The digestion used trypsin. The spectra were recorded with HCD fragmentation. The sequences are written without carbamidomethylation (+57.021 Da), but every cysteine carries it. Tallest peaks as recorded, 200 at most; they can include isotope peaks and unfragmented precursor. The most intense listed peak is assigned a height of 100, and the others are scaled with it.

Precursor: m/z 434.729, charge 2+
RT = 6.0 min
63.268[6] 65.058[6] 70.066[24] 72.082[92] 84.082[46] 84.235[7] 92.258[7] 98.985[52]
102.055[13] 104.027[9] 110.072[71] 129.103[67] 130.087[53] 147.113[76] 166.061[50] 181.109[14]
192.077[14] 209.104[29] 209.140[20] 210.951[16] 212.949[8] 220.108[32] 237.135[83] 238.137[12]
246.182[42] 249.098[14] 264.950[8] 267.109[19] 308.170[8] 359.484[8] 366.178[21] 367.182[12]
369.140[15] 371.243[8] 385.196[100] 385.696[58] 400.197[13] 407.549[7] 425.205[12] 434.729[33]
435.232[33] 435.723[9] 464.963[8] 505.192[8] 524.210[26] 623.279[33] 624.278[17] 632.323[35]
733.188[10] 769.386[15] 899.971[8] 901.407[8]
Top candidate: VHEQEVK
Confidence: high
Other possibilities: none close
Matched intensity: 70%
Assigned peaks: Imm-V 72.082, Imm-K-NH3 84.082, Imm-E 102.055, Imm-H 110.072, y1-H2O 129.103, y1-NH3 130.087, y1 147.113, a2 209.140, b2 237.135, b2 isotope 238.137, y2 246.182, int HE-H2O 249.098, int HE 267.109, b3 366.178, y6(2+) 385.196, y6(2+) isotope 385.696, precursor(2+) 434.729, precursor(2+) isotope 435.232, int HEQE 524.210, b5 623.279, b5 isotope 624.278, y5 632.323, y6 769.386